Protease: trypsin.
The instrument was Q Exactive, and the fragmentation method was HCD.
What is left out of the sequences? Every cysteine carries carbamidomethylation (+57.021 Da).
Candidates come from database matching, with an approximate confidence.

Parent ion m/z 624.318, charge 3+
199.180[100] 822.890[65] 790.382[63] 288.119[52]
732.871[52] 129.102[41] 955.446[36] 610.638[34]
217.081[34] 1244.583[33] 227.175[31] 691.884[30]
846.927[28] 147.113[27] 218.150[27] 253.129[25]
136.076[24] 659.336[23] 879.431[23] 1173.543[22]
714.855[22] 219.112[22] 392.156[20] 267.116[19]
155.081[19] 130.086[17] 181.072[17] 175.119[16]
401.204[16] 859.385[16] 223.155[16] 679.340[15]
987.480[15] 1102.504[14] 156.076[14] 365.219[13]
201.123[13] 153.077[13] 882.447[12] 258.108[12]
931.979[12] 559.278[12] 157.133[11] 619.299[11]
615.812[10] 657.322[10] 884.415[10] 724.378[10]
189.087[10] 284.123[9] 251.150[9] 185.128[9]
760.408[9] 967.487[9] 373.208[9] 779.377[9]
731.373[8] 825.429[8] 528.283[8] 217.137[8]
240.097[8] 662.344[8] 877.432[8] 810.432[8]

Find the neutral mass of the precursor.
Using (m/z − 1.00728) × 3, the mass is 1869.932 Da.

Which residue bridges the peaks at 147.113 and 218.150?
The residue mass of alanine (A) is 71.037, which matches the gap of 71.037.

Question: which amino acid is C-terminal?
Lysine, i.e. K.

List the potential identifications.
LLSEAIAADKSDEYFAK
Confidence in the match: high

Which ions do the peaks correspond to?
147.113 [y1]; 218.150 [y2]; 365.219 [y3]; 528.283 [y4]; 657.322 [y5]; 859.385 [y7]; 987.480 [y8]; 1102.504 [y9]; 1173.543 [y10]; 1244.583 [y11]; 679.340 [y12++]; 714.855 [y13++]; 779.377 [y14++]; 822.890 [y15++]; 879.431 [y16++]; 227.175 [b2]; 129.102 [y1-H2O]; 130.086 [y1-NH3]; 201.123 [y2-NH3]; 199.180 [a2]; 258.108 [int. AAD]; 288.119 [int. SEA]; 401.204 [int. LSEA]; 136.076 [immonium Y]

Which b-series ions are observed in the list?
b2.